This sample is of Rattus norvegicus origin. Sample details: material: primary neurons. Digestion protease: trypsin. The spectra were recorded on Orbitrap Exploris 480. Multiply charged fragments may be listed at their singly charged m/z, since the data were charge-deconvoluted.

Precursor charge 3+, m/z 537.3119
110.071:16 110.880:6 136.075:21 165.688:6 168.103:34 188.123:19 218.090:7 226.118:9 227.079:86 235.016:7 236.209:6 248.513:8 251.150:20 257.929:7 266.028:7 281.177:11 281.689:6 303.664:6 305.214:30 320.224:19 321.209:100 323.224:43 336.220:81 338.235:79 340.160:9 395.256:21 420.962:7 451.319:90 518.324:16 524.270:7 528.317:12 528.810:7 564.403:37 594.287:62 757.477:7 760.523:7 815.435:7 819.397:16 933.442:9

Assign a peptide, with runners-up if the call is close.
HLVDEPQNLIK(tmtpro) - very strong

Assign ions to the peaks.
451.319 = y1+, 594.287 = b5+, 564.403 = y2+, 305.214 = cleaved tag, 251.150 = b2+, 110.071 = H immonium, 819.397 = b7+, 340.160 = int PQN, 933.442 = b8+